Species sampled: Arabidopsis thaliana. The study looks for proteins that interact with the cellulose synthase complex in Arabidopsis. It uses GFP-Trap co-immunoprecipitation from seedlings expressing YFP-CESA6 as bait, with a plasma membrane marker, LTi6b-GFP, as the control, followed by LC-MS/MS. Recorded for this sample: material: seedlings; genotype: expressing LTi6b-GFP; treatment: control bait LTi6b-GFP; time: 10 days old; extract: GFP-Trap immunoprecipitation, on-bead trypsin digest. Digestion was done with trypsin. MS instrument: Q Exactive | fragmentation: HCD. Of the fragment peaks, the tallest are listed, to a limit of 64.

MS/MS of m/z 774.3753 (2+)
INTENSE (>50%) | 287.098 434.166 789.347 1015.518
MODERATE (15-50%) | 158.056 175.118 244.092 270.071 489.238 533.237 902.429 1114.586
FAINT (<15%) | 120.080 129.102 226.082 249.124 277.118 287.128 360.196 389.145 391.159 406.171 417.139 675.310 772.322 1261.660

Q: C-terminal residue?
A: Arginine, i.e. R.

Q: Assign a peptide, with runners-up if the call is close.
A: [Carbamyl]-NEFVLINADENAR
Confidence: strong, 85%
Could also be: none in contention

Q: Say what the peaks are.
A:
120.08 immonium F
158.06 b1
175.12 y1
226.08 internal EN-H2O
244.09 internal EN
249.12 internal EF-CO
270.07 b2-NH3
277.12 internal EF
287.10 b2
360.20 y3
406.17 a3
417.14 b3-NH3
434.17 b3
489.24 y4
533.24 b4
675.31 y6
772.32 y7-NH3
789.35 y7
902.43 y8
1015.52 y9
1114.59 y10
1261.66 y11

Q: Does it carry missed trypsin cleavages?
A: Zero.

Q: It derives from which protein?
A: Cellulose synthase A catalytic subunit 6 [UDP-forming] (CESA6, Q94JQ6), residues 15 to 27 (not unique: other genes encoding it, 2).

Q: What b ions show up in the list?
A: b1, b2, b3 and b4.